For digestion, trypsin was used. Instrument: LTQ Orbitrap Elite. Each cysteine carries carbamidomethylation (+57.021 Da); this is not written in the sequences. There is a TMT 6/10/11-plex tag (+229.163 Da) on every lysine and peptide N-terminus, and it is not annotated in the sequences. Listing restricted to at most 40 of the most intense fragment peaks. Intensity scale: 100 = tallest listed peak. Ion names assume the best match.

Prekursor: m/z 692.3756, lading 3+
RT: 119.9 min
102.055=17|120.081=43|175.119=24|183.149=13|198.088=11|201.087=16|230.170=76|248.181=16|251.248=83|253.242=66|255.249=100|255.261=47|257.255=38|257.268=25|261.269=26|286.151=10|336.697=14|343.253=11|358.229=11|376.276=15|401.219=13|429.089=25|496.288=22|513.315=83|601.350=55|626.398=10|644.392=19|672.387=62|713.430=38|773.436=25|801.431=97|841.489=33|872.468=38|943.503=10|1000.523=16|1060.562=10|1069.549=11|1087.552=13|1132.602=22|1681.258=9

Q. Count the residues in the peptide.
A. The peptide is 19 residues long.

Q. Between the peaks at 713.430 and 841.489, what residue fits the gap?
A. The two peaks differ by 128.059; this matches glutamine (Q), residue mass 128.059.

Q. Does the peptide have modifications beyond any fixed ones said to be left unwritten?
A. No, nothing to report.

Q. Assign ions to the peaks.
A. 175.119 = y1 | 513.315 = y4 | 626.398 = y5 | 713.430 = y6 | 841.489 = y7 | 1132.602 = y10 | 343.253 = b1 | 601.350 = b5 | 672.387 = b6 | 801.431 = b7 | 872.468 = b8 | 943.503 = b9 | 1000.523 = b10 | 1087.552 = b11 | 286.151 = y2-NH3 | 496.288 = y4-NH3 | 1069.549 = b11-H2O | 644.392 = a6 | 773.436 = a7 | 201.087 = int. AE | 102.055 = immonium E | 120.081 = immonium F | 230.170 = cleaved tag

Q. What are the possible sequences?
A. LGGSGAEAAGSFQSIPLQR
Conf.: firm, 99%
Could also be: none found

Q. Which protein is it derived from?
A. Peroxisomal 2,4-dienoyl-CoA reductase [(3E)-enoyl-CoA-producing] (A0A3Q2DM43), residues 226 to 244.

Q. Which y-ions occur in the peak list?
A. y1, y4, y5, y6, y7 and y10.

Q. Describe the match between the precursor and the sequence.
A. theoretical_mz=692.3743; error=+1.9 ppm.